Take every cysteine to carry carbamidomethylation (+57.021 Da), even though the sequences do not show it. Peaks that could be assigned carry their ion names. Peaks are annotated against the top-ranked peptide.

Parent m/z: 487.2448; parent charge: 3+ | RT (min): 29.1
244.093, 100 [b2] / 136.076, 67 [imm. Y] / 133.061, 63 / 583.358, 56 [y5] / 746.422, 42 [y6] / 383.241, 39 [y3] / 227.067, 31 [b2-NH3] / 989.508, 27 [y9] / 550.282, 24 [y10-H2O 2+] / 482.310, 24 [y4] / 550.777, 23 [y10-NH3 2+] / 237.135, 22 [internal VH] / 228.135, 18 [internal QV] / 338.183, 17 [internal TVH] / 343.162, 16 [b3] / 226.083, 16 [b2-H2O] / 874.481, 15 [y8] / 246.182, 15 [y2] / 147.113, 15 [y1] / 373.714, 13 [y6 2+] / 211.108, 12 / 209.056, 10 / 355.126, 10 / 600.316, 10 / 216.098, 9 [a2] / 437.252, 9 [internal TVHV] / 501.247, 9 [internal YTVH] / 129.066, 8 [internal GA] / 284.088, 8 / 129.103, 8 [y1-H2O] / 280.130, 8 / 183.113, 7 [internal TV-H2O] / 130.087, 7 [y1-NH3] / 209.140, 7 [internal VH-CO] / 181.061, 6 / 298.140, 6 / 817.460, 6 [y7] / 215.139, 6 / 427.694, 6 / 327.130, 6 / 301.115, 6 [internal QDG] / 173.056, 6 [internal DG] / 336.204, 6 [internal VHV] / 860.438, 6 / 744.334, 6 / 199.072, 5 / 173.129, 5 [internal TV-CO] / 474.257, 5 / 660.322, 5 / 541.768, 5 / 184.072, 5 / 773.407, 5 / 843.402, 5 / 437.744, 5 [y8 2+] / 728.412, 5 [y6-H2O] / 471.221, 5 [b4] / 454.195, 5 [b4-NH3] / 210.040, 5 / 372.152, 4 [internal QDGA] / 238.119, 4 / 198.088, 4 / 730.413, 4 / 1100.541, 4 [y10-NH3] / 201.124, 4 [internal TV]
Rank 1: DQVQDGAYTVHVK
Posterior probability: 99%
Theoretical neutral mass: 1458.7103 Da
Precursor error: +1.5 ppm
Matched intensity: 77%
From protein: Porin (SMUL_3013, A0AA86DZD5)
Location: 190-202
Species: Sulfurospirillum multivorans
Neutral mass: 1458.713 Da

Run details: The study covers Sulfurospirillum multivorans and Sulfurospirillum cavolei NBRC 109482. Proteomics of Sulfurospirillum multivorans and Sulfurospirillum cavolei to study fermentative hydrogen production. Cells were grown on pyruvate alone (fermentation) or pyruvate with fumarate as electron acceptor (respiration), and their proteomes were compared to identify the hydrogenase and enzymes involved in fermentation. Enzyme used for proteolysis: trypsin. Fragmentation: HCD; instrument: Orbitrap Fusion.